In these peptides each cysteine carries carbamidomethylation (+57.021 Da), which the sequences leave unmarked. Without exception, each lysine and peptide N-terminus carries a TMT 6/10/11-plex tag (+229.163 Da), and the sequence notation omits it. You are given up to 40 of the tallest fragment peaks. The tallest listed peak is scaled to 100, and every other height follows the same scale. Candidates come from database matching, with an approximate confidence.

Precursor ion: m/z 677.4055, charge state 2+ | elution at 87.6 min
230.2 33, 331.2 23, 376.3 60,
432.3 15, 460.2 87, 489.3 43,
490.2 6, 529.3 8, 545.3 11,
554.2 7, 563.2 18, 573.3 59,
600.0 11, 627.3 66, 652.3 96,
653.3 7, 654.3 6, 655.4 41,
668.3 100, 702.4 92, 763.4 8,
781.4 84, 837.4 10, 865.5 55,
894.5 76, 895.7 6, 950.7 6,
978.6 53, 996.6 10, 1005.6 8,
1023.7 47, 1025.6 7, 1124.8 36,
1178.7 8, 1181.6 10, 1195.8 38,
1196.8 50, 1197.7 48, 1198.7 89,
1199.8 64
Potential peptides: {"TEIEYLK": "99%"}
Elemental formula: C57[13C]8H106N10[15N]2O18; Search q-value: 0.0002; Order taken from the database: none
What each peak is:
230.2 33 unknown, 331.2 23 b1, 376.3 60 y1,
432.3 15 a2, 460.2 87 b2, 489.3 43 y2,
490.2 6 y2 13C, 529.3 8 unknown, 545.3 11 a3,
554.2 7 unknown, 563.2 18 unknown, 573.3 59 b3,
600.0 11 unknown, 627.3 66 unknown, 652.3 96 y3,
653.3 7 y3 13C, 654.3 6 unknown, 655.4 41 unknown,
668.3 100 precursor-H2O++, 702.4 92 b4, 763.4 8 y4-H2O,
781.4 84 y4, 837.4 10 a5, 865.5 55 b5,
894.5 76 y5, 895.7 6 unknown, 950.7 6 unknown,
978.6 53 b6, 996.6 10 unknown, 1005.6 8 y6-H2O,
1023.7 47 y6, 1025.6 7 unknown, 1124.8 36 unknown,
1178.7 8 unknown, 1181.6 10 unknown, 1195.8 38 unknown,
1196.8 50 unknown, 1197.7 48 unknown, 1198.7 89 unknown,
1199.8 64 unknown

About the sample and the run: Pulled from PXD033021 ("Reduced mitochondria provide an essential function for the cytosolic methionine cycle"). Species: Paratrimastix pyriformis. The sample: material: cells; tmt channels: differential centrifugation subcellular fractions (LOPIT). Enzyme used for proteolysis: trypsin. The mass spectrometer used was Orbitrap Fusion, with CID as the fragmentation method. Fragments were measured at unit resolution, so match them within 0.5 m/z.